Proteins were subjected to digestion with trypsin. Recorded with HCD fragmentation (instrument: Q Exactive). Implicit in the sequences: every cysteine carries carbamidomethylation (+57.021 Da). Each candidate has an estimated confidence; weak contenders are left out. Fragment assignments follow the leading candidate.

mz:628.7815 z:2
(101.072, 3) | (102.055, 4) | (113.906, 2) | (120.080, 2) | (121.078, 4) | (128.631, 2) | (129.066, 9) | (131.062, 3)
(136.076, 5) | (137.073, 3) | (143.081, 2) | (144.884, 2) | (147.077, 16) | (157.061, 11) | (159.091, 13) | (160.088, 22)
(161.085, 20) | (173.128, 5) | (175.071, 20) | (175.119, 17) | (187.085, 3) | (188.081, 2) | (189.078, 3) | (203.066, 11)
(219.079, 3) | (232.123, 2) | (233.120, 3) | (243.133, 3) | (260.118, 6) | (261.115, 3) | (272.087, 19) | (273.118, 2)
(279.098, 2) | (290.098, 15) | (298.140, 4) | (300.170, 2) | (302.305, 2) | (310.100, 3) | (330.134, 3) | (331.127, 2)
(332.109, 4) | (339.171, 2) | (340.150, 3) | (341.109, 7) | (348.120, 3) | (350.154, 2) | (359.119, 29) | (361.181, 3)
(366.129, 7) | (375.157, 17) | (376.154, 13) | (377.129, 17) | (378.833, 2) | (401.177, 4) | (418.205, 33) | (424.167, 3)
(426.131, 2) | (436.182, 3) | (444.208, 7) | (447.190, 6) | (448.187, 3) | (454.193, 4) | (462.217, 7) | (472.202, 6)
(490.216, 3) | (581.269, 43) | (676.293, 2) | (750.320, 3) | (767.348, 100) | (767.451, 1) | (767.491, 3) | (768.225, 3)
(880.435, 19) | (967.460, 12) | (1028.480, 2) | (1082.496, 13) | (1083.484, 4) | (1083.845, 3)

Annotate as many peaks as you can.
175.119: y1+, 361.181: y3+, 418.205: y4+, 581.269: y5+, 767.348: y6+, 880.435: y7+, 967.460: y8+, 1082.496: y9+, 175.071: b2+, 290.098: b3+, 377.129: b4+, 490.216: b5+, 676.293: b6+, 273.118: y2-NH3+, 401.177: y4-NH3+, 750.320: y6-NH3+, 157.061: b2-H2O+, 272.087: b3-H2O+, 359.119: b4-H2O+, 472.202: b5-H2O+, 147.077: a2+, 462.217: a5+, 101.072: int. GA-CO, 129.066: int. GA, 203.066: int. SD, 300.170: int. IW, 136.076: Y immonium, 159.091: W immonium

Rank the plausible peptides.
SSDSIWYGADR
Match confidence: confident, 99%

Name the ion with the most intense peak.
At m/z 767.348: y6+, corresponding to the last 6 residues (WYGADR), charge 1+.

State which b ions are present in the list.
b2, b3, b4, b5 and b6.

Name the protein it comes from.
Chlorophyll a-b binding protein, chloroplastic (LOC112295338, A9RNP2), residues 44 to 54; number of other genes with the same peptide: 1.